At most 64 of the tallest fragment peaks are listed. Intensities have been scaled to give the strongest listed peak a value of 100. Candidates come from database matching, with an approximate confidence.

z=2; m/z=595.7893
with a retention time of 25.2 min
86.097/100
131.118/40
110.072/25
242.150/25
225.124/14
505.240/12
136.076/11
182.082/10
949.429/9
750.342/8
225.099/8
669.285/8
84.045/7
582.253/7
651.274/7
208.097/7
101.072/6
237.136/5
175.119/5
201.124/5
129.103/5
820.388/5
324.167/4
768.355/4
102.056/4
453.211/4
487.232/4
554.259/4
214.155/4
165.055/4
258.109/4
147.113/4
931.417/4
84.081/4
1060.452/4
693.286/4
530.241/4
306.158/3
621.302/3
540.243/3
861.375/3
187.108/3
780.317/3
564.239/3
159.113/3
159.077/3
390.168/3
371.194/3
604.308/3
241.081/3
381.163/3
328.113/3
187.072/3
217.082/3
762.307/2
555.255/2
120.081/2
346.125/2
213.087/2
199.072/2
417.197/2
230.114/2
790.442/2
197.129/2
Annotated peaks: 84.045 (imm(E-H2O)); 86.097 (imm(L/I)); 101.072 (imm(Q)); 102.056 (imm(E)); 110.072 (imm(H)); 136.076 (imm(Y)); 159.113 (internal-SV-CO); 182.082 (y1); 187.108 (internal-SV); 199.072 (internal-ES-H2O); 214.155 (a2); 217.082 (internal-ES); 225.099 (internal-HS); 225.124 (b2-NH3); 230.114 (internal-QE-CO); 237.136 (internal-VH); 242.150 (b2); 258.109 (internal-QE); 306.158 (internal-VHS-H2O); 324.167 (internal-VHS); 328.113 (internal-ESE-H2O); 346.125 (internal-ESE); 371.194 (b3); 453.211 (internal-SEVH); 487.232 (y4-H2O); 505.240 (y4); 530.241 (y9-H2O 2+); 604.308 (y5); 820.388 (y7); 931.417 (y8-H2O); 949.429 (y8); 1060.452 (y9-NH3)
Sequences that fit:
1) LQESEVHSVY - near certain, 99%
Modifications: none
Monoisotopic mass: 1189.5615 Da
Precursor error: +2.1 ppm
Explained intensity: 65%
Cleavages seen: 5 of 9
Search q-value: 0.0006
Observed mass: 1189.564 Da
Peptide ends: one end was not made by the enzyme

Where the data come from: Peptides were generated by digestion with trypsin. The data were collected using HCD fragmentation.